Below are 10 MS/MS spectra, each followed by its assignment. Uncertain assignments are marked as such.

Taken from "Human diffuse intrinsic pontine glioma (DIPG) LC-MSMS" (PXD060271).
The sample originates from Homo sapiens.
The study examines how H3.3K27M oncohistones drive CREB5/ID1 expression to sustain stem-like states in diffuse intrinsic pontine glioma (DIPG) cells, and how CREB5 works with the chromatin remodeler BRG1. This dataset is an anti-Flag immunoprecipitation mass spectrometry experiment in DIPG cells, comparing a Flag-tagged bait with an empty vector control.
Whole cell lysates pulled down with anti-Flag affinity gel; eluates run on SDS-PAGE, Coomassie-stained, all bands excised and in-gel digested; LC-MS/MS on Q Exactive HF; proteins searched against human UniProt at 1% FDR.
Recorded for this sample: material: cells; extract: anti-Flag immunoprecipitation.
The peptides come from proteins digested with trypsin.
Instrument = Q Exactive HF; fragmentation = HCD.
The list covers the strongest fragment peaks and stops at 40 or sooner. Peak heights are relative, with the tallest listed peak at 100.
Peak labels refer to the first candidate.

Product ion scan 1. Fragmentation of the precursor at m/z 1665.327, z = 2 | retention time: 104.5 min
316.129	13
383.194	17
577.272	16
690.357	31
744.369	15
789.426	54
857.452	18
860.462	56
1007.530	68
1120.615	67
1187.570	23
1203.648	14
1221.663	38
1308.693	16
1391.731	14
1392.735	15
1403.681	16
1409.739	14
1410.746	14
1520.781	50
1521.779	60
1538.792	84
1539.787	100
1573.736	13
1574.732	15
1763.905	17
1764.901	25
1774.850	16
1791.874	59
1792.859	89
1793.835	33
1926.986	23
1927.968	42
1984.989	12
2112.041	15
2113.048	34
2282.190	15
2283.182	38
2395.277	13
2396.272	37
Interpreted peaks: 316.129: internal-WE; 383.194: internal-PLGD; 577.272: b6; 690.357: b7; 789.426: b8; 860.462: b9; 1007.530: b10; 1120.615: b11; 1203.648: b12-H2O; 1221.663: b12; 1308.693: b13; 1391.731: b14-H2O; 1392.735: b14-H2O 13C; 1403.681: y13; 1409.739: b14; 1410.746: b14 13C; 1520.781: b15-H2O; 1521.779: b15-H2O 13C; 1538.792: b15; 1539.787: b15 13C; 1763.905: b17; 1764.901: b17 13C; 1774.850: y16-NH3; 1791.874: y16; 2112.041: b20; 2113.048: b20 13C
Likeliest peptide: GHPLGDIVAFLTSTEPQYGQGILSQDAWESL (98%)
Cleavages seen: 13 of 30
Protein: Fatty acid synthase (FASN, P49327)
Protein positions: 1350-1380
Taxon: Homo sapiens
Observed mass: 3328.639 Da
Cleavage: one end was not made by the enzyme

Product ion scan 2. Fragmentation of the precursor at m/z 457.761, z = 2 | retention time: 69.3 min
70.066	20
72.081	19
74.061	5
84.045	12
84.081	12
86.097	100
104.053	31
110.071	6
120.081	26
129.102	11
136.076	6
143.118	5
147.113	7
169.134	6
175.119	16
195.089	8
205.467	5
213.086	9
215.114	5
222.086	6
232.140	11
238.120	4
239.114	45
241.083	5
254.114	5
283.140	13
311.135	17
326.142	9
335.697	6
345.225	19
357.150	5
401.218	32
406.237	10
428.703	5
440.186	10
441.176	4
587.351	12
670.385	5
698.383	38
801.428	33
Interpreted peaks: 84.045: immonium E-H2O; 86.097: immonium L/I; 104.053: immonium M; 175.119: y1; 213.086: internal-T[Dehydrated]E; 215.114: y2-NH3; 232.140: y2; 335.697: y6^2+; 345.225: y3; 401.218: y7^2+; 587.351: y5; 670.385: y6; 801.428: y7
Likeliest peptide: LMT[Dehydrated]EILGR (85%); alternatively anything else (15%)
Cleavages seen: 6 of 7
Protein: Cleavage and polyadenylation specificity factor subunit 5 (NUDT21, O43809)
Protein positions: 124-131
Taxon: Homo sapiens
Observed mass: 913.507 Da

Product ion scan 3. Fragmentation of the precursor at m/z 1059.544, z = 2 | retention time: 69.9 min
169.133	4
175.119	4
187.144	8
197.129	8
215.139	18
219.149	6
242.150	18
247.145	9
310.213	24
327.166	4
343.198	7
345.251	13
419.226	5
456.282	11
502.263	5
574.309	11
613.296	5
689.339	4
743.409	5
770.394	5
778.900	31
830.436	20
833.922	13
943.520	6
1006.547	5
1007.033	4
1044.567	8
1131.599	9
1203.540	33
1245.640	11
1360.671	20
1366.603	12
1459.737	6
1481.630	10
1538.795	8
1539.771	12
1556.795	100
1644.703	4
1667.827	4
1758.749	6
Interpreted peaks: 169.133: a2; 197.129: b2; 1667.827: b16-H2O
Likeliest peptide: PVDNSTISLQMGTNKVASQK (35%); alternatively anything else (65%)
Observed mass: 2117.073 Da

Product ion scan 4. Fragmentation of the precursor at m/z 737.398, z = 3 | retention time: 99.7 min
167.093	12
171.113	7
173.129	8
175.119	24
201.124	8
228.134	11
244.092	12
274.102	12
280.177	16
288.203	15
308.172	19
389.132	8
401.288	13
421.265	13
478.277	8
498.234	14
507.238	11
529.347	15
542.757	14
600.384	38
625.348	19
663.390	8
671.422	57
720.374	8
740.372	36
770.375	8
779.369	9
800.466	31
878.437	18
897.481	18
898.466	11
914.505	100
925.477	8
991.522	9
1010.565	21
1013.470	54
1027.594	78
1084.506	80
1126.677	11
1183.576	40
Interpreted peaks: 167.093: a1; 171.113: internal-LG; 175.119: y1; 228.134: internal-LN; 244.092: internal-NE; 274.102: internal-DTG; 280.177: a2; 288.203: y2; 308.172: b2; 389.132: internal-DTGD; 401.288: y3; 478.277: b4; 498.234: b9-H2O^2+; 507.238: b9^2+; 529.347: y4; 542.757: b10^2+; 600.384: y5; 625.348: b5; 671.422: y6; 740.372: b6; 770.375: b14^2+; 800.466: y7; 897.481: y8-NH3; 914.505: y8; 1010.565: y9-NH3; 1013.470: b9; 1027.594: y9; 1084.506: b10; 1183.576: b11
Likeliest peptide: H[Carbamidomethyl]ILGFDTGDAVLNEAAQILR (50%); alternatively [Carbamidomethyl]-HILGFDTGDAVLNEAAQILR (25%); alternatively anything else (25%)
Positional isomers that this scan does not fully resolve.
Observed mass: 2209.172 Da

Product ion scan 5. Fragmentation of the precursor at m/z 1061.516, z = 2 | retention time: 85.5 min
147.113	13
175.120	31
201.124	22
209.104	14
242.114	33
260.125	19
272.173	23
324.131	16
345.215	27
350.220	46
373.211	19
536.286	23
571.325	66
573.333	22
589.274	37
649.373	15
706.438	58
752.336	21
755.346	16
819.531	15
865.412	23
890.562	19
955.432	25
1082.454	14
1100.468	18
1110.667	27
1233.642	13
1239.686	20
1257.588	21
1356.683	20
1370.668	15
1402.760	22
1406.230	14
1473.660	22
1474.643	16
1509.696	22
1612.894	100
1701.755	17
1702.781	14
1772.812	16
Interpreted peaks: 324.131: internal-HAD; 350.220: b3; 536.286: b5; 589.274: y6; 649.373: b6; 752.336: y7; 865.412: y8; 955.432: y17^2+; 1257.588: b11; 1370.668: b12; 1473.660: y13; 1701.755: y15; 1772.812: y16
Likeliest peptide: LVHADLSEFNMLYHGGGVY (90%)
Cleavages seen: 8 of 18
Protein: Serine/threonine-protein kinase RIO1 (RIOK1, Q9BRS2)
Protein positions: 320-338
Taxon: Homo sapiens
Observed mass: 2121.017 Da
Cleavage: one end was not made by the enzyme

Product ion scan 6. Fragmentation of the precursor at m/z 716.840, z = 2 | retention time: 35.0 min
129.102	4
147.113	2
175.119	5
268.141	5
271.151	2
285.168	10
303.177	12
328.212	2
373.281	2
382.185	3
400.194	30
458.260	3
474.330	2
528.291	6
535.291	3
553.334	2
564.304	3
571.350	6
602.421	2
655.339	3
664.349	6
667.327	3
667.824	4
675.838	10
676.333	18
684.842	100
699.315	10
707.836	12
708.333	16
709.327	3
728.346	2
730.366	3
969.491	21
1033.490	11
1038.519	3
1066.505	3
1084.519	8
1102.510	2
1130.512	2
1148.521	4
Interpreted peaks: 175.119: y1; 268.141: b2-NH3; 285.168: b2; 382.185: b3-H2O; 400.194: b3; 684.842: prec-CH4SO^2+; 707.836: prec-H2O^2+; 708.333: prec-NH3^2+; 730.366: y6; 969.491: y9-CH4SO; 1033.490: y9; 1084.519: y10-CH4SO; 1130.512: y10-H2O; 1148.521: y10
Likeliest peptide: QRN[Deamidated]GVM[Oxidation]PSHFSR (55%); alternatively anything else (45%)
Observed mass: 1431.665 Da

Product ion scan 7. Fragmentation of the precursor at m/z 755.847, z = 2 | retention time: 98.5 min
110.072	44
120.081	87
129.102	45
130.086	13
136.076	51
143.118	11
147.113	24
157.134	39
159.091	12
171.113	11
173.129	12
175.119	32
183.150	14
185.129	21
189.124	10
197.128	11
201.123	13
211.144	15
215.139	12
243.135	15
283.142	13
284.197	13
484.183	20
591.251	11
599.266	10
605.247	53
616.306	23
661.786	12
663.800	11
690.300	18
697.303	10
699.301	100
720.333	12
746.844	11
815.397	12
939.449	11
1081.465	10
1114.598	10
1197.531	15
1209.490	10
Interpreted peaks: 157.134: a2; 171.113: y2-H2O; 185.129: b2; 189.124: y2; 284.197: y3-H2O; 697.303: y6; 746.844: prec-H2O^2+; 939.449: y8; 1197.531: y10; 1209.490: b10
Likeliest peptide: ALEEELEDLELGL + a calcium ion in place of two protons (+37.947 Da) (site open) (40%); alternatively anything else (60%)
Observed mass: 1509.679 Da

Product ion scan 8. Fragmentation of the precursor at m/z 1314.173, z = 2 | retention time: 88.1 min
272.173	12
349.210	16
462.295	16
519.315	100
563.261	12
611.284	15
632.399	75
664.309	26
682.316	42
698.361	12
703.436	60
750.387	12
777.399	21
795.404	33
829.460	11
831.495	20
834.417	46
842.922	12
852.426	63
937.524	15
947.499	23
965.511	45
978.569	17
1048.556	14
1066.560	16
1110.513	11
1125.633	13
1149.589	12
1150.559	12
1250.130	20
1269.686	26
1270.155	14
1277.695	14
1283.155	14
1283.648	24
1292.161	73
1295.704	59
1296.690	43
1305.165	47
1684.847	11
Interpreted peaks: no assignments
Likeliest peptide: unassigned
Observed mass: 2626.331 Da

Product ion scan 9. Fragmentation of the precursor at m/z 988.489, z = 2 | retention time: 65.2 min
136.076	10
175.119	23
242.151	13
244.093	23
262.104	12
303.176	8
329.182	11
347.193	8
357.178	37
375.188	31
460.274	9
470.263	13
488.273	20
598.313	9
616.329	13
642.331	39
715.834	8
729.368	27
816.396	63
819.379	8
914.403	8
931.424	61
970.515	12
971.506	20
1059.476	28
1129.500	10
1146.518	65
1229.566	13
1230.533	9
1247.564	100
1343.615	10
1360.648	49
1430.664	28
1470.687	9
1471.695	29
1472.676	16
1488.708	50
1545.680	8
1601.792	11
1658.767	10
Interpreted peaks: 175.119: y1; 242.151: internal-IQ; 244.093: b3-H2O; 262.104: b3; 303.176: y2; 347.193: a4; 357.178: b4-H2O; 375.188: b4; 460.274: a5; 470.263: b5-H2O; 488.273: b5; 598.313: b6-H2O; 616.329: b6; 642.331: y5; 729.368: y6; 816.396: y7; 914.403: y8-NH3; 931.424: y8; 1059.476: y9; 1129.500: y10-NH3; 1146.518: y10; 1230.533: y11-NH3; 1247.564: y11; 1343.615: y12-NH3; 1360.648: y12; 1470.687: y13-H2O; 1471.695: y13-NH3; 1488.708: y13; 1601.792: y14
Likeliest peptide: SSSLIQLTSQN[Deamidated]SSPNQQR (99%)
Cleavages seen: 13 of 17
Protein: Cleavage and polyadenylation specificity factor subunit 4 (CPSF4, O95639)
Protein positions: 200-217
Taxon: Homo sapiens
Observed mass: 1974.963 Da

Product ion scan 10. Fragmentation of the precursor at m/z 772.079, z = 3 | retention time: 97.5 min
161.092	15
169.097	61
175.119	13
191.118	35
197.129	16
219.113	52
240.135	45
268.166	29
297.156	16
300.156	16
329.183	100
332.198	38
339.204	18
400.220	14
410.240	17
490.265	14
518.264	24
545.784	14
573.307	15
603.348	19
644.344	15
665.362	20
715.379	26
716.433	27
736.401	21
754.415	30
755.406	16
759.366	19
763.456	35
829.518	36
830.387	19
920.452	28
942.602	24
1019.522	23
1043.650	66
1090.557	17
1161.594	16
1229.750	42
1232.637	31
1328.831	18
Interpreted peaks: 161.092: y2; 191.118: a2; 219.113: b2; 240.135: internal-AAP; 268.166: internal-APV; 300.156: internal-LAD; 329.183: y4; 332.198: b3; 339.204: internal-AAPV; 400.220: y5; 410.240: internal-PVAAA; 490.265: a5; 518.264: b5; 573.307: internal-PSAFVA; 920.452: b9; 1019.522: b10; 1090.557: b11; 1161.594: b12; 1232.637: b13
Likeliest peptide: AFLADPSAFVAAAPVAAATTAAPAAA (90%)
Cleavages seen: 11 of 25
Protein: Large ribosomal subunit protein uL10 (RPLP0, P05388)
Protein positions: 267-292
Taxon: Homo sapiens
Observed mass: 2313.215 Da
Cleavage: one end was not made by the enzyme